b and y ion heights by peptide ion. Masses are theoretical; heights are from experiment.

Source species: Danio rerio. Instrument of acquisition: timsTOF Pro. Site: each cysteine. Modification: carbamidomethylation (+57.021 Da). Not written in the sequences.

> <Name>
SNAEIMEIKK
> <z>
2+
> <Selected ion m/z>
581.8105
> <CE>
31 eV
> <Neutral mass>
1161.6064
202.08 = 189 <b2>
273.12 = 478 <b3>
275.21 = 207 <y2>
388.29 = 999 <y3>
402.16 = 741 <b4>
515.25 = 151 <b5>
517.33 = 119 <y4>
646.29 = 132 <b6>
648.37 = 295 <y5>
761.46 = 314 <y6>
775.33 = 63 <b7>
888.41 = 151 <b8>
890.50 = 408 <y7>
961.54 = 729 <y8>
1075.58 = 63 <y9>

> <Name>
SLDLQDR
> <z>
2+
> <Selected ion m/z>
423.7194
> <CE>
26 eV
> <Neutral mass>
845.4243
290.15 = 440 <y2>
316.15 = 654 <b3>
429.23 = 999 <b4>
531.29 = 619 <y4>
646.32 = 107 <y5>
672.32 = 107 <b6>
759.40 = 119 <y6>

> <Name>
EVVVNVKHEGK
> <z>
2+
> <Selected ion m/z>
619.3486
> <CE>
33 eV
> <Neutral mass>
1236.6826
229.12 = 193 <b2>
328.19 = 618 <b3>
333.18 = 508 <y3>
427.26 = 99 <b4>
470.24 = 999 <y4>
541.30 = 342 <b5>
598.33 = 977 <y5>
640.37 = 237 <b6>
697.40 = 320 <y6>
811.44 = 441 <y7>
905.52 = 199 <b8>
910.51 = 420 <y8>
1009.58 = 110 <y9>
1034.56 = 166 <b9>
1108.65 = 50 <y10>

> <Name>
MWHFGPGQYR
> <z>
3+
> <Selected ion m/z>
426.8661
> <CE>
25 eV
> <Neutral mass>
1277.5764
310.66 = 519 <y5²⁺>
330.14 = 370 <b5²⁺>
338.18 = 390 <y2>
455.19 = 380 <b3>
466.24 = 440 <y3>
471.21 = 210 <b8²⁺>
481.24 = 999 <y8²⁺>
523.26 = 300 <y4>
574.28 = 519 <y9²⁺>
620.32 = 509 <y5>
659.28 = 110 <b5>
677.34 = 430 <y6>
813.35 = 220 <b7>
824.40 = 100 <y7>
961.46 = 260 <y8>

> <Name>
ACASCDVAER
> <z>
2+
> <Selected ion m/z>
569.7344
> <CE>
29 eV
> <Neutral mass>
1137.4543
232.08 = 63 <b2>
303.11 = 392 <b3>
304.16 = 297 <y2>
375.20 = 999 <y3>
390.14 = 310 <b4>
474.27 = 519 <y4>
589.29 = 405 <y5>
749.32 = 600 <y6>
764.27 = 145 <b7>
836.36 = 809 <y7>
907.39 = 771 <y8>
1067.42 = 354 <y9>

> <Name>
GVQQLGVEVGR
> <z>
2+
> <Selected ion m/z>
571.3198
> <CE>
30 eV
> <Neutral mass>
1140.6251
232.14 = 326 <y2>
285.16 = 876 <b3>
331.21 = 719 <y3>
413.21 = 517 <b4>
460.25 = 977 <y4>
526.30 = 348 <b5>
559.32 = 427 <y5>
616.34 = 999 <y6>
682.39 = 393 <b7>
729.43 = 561 <y7>
811.43 = 370 <b8>
857.48 = 517 <y8>
985.54 = 348 <y9>

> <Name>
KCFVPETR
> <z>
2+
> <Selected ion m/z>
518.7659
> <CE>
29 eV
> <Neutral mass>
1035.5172
276.17 = 851 <y2>
502.26 = 999 <y4>
535.27 = 567 <b4>
601.33 = 567 <y5>
748.40 = 688 <y6>
761.37 = 149 <b6>
908.43 = 661 <y7>

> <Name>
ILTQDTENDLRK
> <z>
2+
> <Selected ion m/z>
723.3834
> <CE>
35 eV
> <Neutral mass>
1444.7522
227.18 = 568 <b2>
303.21 = 156 <y2>
328.22 = 211 <b3>
416.30 = 541 <y3>
456.28 = 394 <b4>
531.32 = 376 <y4>
571.31 = 82 <b5>
645.37 = 358 <y5>
672.36 = 128 <b6>
774.41 = 458 <y6>
801.40 = 110 <b7>
875.46 = 999 <y7>
990.49 = 449 <y8>
1030.47 = 220 <b9>
1118.54 = 211 <y9>
1219.59 = 238 <y10>
1332.68 = 220 <y11>